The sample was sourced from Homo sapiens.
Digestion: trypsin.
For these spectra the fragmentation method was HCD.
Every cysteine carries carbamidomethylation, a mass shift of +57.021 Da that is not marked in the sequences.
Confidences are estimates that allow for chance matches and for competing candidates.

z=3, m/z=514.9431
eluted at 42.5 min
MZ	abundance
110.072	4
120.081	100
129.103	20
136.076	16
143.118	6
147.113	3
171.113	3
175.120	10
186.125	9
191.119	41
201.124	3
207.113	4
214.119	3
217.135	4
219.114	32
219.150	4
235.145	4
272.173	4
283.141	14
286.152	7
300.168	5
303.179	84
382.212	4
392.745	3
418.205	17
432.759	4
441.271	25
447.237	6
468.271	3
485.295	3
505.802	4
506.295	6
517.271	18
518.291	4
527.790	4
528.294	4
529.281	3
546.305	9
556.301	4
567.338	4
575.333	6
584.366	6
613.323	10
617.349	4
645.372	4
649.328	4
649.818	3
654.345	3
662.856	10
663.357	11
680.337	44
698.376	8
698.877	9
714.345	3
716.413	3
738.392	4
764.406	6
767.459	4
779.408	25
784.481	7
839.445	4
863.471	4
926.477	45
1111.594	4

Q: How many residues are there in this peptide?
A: It has 13 residues.

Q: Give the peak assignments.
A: 120.081 imm F | 303.179 y(2) | 926.477 y(7) | 680.337 y(5) | 191.119 a(2) | 219.114 b(2) | 779.408 y(6) | 517.271 y(4) | 418.205 y(3) | 136.076 imm Y | 663.357 y(11)++ isotope | 175.120 y(1) | 613.323 y(10)++ | 662.856 y(11)++ | 186.125 internal GK | 698.877 y(12)++ isotope | 698.376 y(12)++ | 286.152 y(2)-NH3 | 143.118 internal AV-CO | 764.406 b(7) | 447.237 internal NGKF | 300.168 b(3)-H2O | 528.294 y(8)++ isotope | 556.301 y(9)++ | 1111.594 y(9) | 617.349 b(6) | 527.790 y(8)++ | 214.119 internal VN | 654.345 y(11)-NH3++ | 171.113 internal AV

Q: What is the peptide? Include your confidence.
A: FAVNGKFVYVDQR (confidence 99%)